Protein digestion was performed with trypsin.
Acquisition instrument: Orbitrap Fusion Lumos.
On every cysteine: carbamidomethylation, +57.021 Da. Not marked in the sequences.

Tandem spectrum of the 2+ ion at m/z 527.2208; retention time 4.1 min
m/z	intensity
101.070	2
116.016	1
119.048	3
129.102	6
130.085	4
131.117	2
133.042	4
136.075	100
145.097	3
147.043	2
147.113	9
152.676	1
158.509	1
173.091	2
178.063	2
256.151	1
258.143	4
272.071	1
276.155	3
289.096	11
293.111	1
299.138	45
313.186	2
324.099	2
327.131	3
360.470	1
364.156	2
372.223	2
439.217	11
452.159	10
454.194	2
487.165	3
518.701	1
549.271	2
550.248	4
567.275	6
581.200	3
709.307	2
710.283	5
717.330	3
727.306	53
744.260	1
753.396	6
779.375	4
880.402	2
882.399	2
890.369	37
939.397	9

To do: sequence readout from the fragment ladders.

The 2+ precursor at m/z 527.2208 corresponds to a neutral mass of 1052.427 Da.

The y series is read from the C-terminus and starts from water plus a proton (19.018):
y1 147.113: +128.095 = K
y2 276.155: +129.042 = E
y3 439.217: +163.062 = Y
y4 567.275: +128.058 = Q
y5 727.306: +160.031 = C(+57.02)
y6 890.369: +163.063 = Y
How far from the last y ion to MH+? 163.07 = Y

b ladder from the N-terminus, baseline proton = 1.007:
b2 327.131: +326.124 = tentatively Y + Y
b3 487.165: +160.034 = C(+57.02)

The peptide in the match is YYCQYEK, at 1052.427 Da by calculation.

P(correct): 99%
Fragment annotation:
- y1 +K, 147.113
- y2 +E, 276.155
- y3 +Y, 439.217
- y4 +Q, 567.275
- y5 +C, 727.306
- y5 2+, 364.156
- y6 +Y, 890.369
- b2 +YY, 327.131
- b3 +C, 487.165
- y1-H2O, 129.102
- y1-NH3, 130.085
- y2-H2O, 258.143
- y4-H2O, 549.271
- y4-NH3, 550.248
- y5-NH3, 710.283
- a2, 299.138
- precursor-NH3 2+, 518.701
- internal-CQ, 289.096
- internal-YE, 293.111
- internal-YC, 324.099
- internal-YCQ, 452.159
- internal-CQYE, 581.200
- imm Q, 101.070
- imm C(cam), 133.042
- imm Y, 136.075